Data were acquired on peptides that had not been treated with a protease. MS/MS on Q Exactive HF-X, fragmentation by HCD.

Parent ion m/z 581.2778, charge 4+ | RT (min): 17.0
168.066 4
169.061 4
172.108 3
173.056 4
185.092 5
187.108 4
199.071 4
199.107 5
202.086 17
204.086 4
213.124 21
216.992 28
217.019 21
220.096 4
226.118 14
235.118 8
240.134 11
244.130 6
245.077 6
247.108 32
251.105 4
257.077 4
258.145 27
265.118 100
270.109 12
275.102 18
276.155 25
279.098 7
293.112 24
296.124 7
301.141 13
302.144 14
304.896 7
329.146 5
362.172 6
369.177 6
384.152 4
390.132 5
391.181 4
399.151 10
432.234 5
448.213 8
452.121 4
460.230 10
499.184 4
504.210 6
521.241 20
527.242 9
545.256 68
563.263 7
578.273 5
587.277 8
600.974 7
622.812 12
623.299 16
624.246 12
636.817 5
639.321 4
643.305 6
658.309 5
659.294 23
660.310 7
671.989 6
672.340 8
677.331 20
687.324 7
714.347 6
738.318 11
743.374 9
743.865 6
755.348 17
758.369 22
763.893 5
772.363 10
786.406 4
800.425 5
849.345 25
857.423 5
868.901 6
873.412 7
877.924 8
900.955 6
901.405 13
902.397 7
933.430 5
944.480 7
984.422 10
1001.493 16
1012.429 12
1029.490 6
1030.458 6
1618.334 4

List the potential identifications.
YEGGDGTVREEKGSVVNPGDEK
Chance of being right: 99%

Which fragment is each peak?
internal GSV-H2O at 226.118, internal GSV at 244.130, y2-H2O at 258.145, a2 at 265.118, internal PGD at 270.109, b2-H2O at 275.102, y2 at 276.155, b2 at 293.112, internal NPGD at 384.152, y3 at 391.181, internal PGDE at 399.151, y5-H2O at 527.242, y5 at 545.256, y17^3 at 600.974, y18^3 at 639.321, y6 at 659.294, y20^3 at 677.331, y7 at 758.369, y8 at 857.423, y17^2 at 900.955, y9 at 944.480, y10 at 1001.493

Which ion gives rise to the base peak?
The ion a2 gives the peak at m/z 265.118; it corresponds to the first 2 residues (YE), charge 1+, minus CO.